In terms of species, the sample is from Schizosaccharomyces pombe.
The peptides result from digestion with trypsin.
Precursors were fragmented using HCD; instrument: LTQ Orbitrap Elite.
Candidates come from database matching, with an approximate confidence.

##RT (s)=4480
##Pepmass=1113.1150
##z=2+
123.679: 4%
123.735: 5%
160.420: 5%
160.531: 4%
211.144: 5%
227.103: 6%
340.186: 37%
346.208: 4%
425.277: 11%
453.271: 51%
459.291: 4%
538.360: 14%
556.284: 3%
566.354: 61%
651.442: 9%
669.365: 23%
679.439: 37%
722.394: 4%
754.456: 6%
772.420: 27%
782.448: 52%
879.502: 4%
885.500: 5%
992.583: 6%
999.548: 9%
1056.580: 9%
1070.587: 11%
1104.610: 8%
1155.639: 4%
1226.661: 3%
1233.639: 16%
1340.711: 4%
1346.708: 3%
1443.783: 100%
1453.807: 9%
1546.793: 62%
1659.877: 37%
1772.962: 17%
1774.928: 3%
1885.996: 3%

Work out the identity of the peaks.
| m/z | ion |
|---|---|
| 346.208 | y(3) +QAK |
| 459.291 | y(4) +L |
| 772.420 | y(7) +PSE |
| 885.500 | y(8) +L |
| 999.548 | y(9) +N |
| 1070.587 | y(10) +A |
| 1233.639 | y(11) +Y |
| 1443.783 | y(13) +PI |
| 722.394 | y(13)^2 |
| 1546.793 | y(14) +C |
| 1659.877 | y(15) +L |
| 1772.962 | y(16) +I |
| 1056.580 | y(19)^2 +PEI |
| 211.144 | b(2) +IP |
| 340.186 | b(3) +E |
| 453.271 | b(4) +I |
| 566.354 | b(5) +I |
| 679.439 | b(6) +L |
| 782.448 | b(7) +C |
| 879.502 | b(8) +P |
| 992.583 | b(9) +I |
| 1155.639 | b(10) +Y |
| 1453.807 | b(13) +ANL |
| 425.277 | a(4) |
| 538.360 | a(5) |
| 651.442 | a(6) |
| 754.456 | a(7) |
| 1104.610 | parent-NH3^2 |
| 227.103 | internal PE |
| 669.365 | internal PEIILC |

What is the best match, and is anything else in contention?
{"IPEIILCPIYANLPSELQAK": "confident, 99%"}

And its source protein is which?
Pre-mRNA-splicing factor ATP-dependent RNA helicase-like protein cdc28 (cdc28, Q10752), residues 658 to 677.